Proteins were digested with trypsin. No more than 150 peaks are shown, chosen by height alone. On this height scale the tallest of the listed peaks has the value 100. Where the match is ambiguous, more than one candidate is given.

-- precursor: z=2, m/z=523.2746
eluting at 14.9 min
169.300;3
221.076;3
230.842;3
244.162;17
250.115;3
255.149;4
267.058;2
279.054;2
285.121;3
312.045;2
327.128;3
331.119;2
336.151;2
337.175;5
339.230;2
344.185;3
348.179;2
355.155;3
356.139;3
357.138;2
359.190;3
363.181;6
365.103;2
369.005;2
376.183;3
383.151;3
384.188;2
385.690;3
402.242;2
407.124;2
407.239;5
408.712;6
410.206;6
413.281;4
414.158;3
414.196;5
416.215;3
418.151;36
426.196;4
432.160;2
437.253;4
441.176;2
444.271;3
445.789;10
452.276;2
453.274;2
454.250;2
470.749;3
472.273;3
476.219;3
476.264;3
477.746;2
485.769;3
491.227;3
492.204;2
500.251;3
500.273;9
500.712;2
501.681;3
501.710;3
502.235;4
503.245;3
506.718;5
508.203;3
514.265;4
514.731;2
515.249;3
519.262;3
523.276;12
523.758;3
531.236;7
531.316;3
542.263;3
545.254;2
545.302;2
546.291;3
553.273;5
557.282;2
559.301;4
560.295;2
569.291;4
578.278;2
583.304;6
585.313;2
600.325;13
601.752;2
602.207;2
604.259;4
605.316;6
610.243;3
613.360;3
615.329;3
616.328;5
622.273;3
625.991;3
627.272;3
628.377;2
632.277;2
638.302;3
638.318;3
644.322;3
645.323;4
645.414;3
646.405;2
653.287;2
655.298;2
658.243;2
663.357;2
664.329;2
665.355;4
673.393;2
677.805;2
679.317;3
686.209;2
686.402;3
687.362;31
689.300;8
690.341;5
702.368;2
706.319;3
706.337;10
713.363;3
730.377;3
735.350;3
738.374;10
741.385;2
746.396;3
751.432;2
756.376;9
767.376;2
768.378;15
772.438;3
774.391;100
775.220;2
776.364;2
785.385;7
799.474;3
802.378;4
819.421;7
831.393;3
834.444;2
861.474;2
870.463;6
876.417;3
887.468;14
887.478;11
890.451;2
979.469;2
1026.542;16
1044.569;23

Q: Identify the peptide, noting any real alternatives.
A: GTISSQDIPK
Certainty: 0.99
Next best: nothing close

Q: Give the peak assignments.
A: 244.162 y2, 331.119 SQD internal, 344.185 y6++, 359.190 b4, 418.151 SSQD internal, 472.273 y4, 514.265 p-H2O++, 523.276 p++, 583.304 y5-NH3, 600.325 y5, 687.362 y6, 689.300 b7, 756.376 y7-H2O, 774.391 y7, 802.378 b8, 870.463 y8-NH3, 887.478 y8

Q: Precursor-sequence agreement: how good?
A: With a calculated m/z of 523.2798, the error comes to -10.0 ppm.

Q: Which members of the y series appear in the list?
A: y2, y4, y5, y6, y7 and y8.